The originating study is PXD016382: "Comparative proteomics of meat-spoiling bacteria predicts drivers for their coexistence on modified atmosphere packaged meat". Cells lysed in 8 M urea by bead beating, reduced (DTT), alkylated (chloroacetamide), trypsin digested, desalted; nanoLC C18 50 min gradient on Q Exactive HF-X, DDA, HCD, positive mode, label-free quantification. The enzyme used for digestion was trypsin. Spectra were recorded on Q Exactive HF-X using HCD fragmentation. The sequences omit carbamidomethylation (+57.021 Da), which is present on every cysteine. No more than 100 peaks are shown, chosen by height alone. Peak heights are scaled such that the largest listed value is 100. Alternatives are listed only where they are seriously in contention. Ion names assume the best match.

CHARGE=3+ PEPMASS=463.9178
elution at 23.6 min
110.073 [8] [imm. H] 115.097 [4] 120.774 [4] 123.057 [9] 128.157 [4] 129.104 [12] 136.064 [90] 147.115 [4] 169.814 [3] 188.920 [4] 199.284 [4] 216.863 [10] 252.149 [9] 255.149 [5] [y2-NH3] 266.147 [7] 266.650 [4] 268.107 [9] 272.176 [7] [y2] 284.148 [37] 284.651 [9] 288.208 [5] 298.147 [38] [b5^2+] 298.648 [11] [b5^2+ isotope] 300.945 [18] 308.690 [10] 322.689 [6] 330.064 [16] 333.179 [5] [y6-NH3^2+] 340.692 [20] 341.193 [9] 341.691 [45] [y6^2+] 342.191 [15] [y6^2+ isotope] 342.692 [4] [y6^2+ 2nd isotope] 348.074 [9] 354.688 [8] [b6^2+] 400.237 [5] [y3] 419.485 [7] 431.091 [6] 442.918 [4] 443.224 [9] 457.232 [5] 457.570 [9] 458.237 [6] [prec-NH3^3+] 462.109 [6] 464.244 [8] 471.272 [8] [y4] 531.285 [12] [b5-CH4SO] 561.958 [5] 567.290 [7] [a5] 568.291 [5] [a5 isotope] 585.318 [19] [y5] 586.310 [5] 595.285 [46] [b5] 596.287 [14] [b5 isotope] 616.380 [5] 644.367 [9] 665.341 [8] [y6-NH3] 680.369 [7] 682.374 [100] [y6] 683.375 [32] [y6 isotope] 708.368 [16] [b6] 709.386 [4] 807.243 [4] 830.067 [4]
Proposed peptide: GRPM[Oxidation]HLPNAQPR
Match confidence: confident
Calculated monoisotopic mass: 1388.7095 Da | Share of listed intensity explained: 51% | Cleavages seen: 6 of 11 | Residues whose order the peaks leave open: G1-H5, P11-R12